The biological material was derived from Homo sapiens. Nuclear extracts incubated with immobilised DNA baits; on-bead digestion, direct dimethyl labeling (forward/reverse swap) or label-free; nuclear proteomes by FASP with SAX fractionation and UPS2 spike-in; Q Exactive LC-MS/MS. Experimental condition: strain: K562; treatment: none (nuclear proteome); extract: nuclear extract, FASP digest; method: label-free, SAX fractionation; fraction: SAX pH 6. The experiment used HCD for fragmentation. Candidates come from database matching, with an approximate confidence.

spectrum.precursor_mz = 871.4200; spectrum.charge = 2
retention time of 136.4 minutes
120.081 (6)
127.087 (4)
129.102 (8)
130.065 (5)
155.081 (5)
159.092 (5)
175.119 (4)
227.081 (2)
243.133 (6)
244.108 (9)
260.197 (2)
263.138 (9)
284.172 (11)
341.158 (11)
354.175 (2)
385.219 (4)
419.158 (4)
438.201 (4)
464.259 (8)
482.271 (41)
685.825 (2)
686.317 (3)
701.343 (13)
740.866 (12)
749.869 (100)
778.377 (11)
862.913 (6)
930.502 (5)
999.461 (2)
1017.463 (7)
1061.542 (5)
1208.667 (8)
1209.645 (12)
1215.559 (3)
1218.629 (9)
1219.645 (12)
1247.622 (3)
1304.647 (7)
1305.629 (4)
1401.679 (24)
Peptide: WGPPGGEMTFSIPTHK (confidence 0.99)
PTMs: none; Calculated monoisotopic mass: 1740.8294 Da; Error: -2.3 ppm; Bonds covered: 8 of 15; Protein's organism: Homo sapiens; Neutral mass: 1740.825 Da; Order not shown by the fragments: P4-E7, T9-I12, H15-K16
Peaks accounted for:
120.081 (6) <imm. F>
127.087 (4) <int(GP-CO)>
129.102 (8) <y1-H2O+>
130.065 (5) <unknown>
155.081 (5) <int(GP)>
159.092 (5) <imm. W>
175.119 (4) <unknown>
227.081 (2) <unknown>
243.133 (6) <unknown>
244.108 (9) <b2+>
260.197 (2) <unknown>
263.138 (9) <unknown>
284.172 (11) <y2+>
341.158 (11) <b3+>
354.175 (2) <unknown>
385.219 (4) <y3+>
419.158 (4) <int(GEMT)>
438.201 (4) <int(PPGGE)>
464.259 (8) <y4-H2O+>
482.271 (41) <y4+>
685.825 (2) <unknown>
686.317 (3) <unknown>
701.343 (13) <y13++>
740.866 (12) <y14-H2O++>
749.869 (100) <y14++>
778.377 (11) <y15++>
862.913 (6) <p-NH3++>
930.502 (5) <y8+>
999.461 (2) <unknown>
1017.463 (7) <unknown>
1061.542 (5) <y9+>
1208.667 (8) <unknown>
1209.645 (12) <unknown>
1215.559 (3) <unknown>
1218.629 (9) <unknown>
1219.645 (12) <unknown>
1247.622 (3) <unknown>
1304.647 (7) <unknown>
1305.629 (4) <unknown>
1401.679 (24) <y13+>